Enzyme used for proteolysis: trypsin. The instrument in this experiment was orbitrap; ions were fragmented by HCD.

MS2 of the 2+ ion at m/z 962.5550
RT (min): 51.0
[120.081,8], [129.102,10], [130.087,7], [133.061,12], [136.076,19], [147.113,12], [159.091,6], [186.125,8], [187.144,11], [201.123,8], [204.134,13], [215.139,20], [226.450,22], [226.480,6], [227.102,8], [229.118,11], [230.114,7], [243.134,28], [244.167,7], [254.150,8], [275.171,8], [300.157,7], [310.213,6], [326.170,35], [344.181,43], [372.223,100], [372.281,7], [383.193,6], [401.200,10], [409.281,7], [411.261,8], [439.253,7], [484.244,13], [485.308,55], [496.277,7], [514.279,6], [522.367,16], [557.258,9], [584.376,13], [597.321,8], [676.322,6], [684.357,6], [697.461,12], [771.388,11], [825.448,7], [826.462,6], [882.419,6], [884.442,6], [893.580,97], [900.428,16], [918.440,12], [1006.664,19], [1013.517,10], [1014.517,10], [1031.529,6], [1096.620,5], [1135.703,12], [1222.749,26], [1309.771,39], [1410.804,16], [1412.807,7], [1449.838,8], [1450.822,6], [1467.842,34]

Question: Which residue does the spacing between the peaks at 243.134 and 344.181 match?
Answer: The distance between the peaks is 101.047, which fits the residue mass of threonine (T), 101.048.

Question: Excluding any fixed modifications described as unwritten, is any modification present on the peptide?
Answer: Negative.

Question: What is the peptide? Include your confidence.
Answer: IETLGTSSEIPVLVLPAGK 99%

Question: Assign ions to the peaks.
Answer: 147.113 y1 | 204.134 y2 | 275.171 y3 | 372.223 y4 | 485.308 y5 | 584.376 y6 | 697.461 y7 | 893.580 y9 | 1006.664 y10 | 1135.703 y11 | 1222.749 y12 | 1309.771 y13 | 1467.842 y15 | 243.134 b2 | 344.181 b3 | 918.440 b9 | 1031.529 b10 | 129.102 y1-18 | 130.087 y1-17 | 186.125 y2-18 | 1449.838 y15-18 | 1450.822 y15-17 | 326.170 b3-18 | 439.253 b4-18 | 496.277 b5-18 | 597.321 b6-18 | 684.357 b7-18 | 771.388 b8-18 | 900.428 b9-18 | 1013.517 b10-18 | 215.139 a2 | 310.213 internal IPV | 401.200 internal ETLG | 409.281 internal PVLV | 522.367 internal PVLVL | 1014.517 b10-18 isotope

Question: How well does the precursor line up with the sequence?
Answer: The calculated value is m/z 962.5537, and the resulting error is +1.4 ppm.

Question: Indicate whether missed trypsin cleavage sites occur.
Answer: There are none.